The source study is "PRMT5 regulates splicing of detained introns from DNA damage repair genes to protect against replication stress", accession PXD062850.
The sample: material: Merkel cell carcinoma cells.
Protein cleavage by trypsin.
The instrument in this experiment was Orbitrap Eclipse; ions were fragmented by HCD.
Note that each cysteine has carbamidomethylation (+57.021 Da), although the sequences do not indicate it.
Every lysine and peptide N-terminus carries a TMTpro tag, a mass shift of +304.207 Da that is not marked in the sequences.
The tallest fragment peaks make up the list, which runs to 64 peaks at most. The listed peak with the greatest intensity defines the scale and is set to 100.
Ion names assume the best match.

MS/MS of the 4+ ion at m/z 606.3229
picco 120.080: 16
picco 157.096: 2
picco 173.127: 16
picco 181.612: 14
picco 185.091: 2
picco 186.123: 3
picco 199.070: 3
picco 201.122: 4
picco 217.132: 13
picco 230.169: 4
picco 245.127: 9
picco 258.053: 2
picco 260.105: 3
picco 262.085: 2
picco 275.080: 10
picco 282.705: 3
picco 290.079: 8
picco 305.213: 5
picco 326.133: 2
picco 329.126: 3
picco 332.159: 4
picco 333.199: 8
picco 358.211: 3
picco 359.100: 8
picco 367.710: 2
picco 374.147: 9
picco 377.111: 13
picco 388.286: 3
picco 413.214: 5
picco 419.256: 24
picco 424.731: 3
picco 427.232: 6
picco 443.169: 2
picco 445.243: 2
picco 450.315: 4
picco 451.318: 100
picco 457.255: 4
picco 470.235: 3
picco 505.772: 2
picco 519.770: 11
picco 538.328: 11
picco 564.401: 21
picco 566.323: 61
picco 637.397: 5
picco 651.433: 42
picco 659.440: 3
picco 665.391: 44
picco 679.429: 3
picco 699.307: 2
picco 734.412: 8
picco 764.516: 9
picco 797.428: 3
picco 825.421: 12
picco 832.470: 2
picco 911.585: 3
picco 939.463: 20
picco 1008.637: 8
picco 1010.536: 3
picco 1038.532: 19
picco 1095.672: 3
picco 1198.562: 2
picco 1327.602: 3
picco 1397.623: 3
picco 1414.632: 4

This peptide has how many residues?
A total of 15 residues.

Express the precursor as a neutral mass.
Subtract 1.00728 from the m/z and multiply the result by 4: 2421.262 Da.

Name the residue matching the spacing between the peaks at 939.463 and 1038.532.
Gap 99.069: valine (V), residue mass 99.068.

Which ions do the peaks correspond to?
451.32 y1 +K; 564.40 y2 +I; 282.71 y2++; 651.43 y3 +S; 764.52 y4 +L; 911.59 y5 +F; 1008.64 y6 +P; 1095.67 y7 +S; 419.26 b1 +N; 566.32 b2 +F; 665.39 b3 +V; 825.42 b4 +C; 939.46 b5 +N; 1038.53 b6 +V; 1198.56 b7 +C; 1327.60 b8 +E; 1414.63 b9 +S; 538.33 a2; 637.40 a3; 797.43 a4; 1010.54 a6; 157.10 int(SP-CO); 173.13 int(LS-CO); 185.09 int(SP); 201.12 int(LS); 217.13 int(PF-CO); 245.13 int(PF); 260.11 int(VC); 262.09 int(CE-CO); 275.08 int(CN); 290.08 int(CE); 332.16 int(SPF); 358.21 int(PFL); 359.10 int(CES-H2O); 374.15 int(VCN); 377.11 int(CES); 445.24 int(SPFL); 120.08 Imm-F; 305.21 tag ion

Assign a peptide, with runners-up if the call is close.
NFVCNVCESPFLSIK [0.99]

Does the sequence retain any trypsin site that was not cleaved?
It has none.

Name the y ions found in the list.
y1, y2, y3, y4, y5, y6 and y7.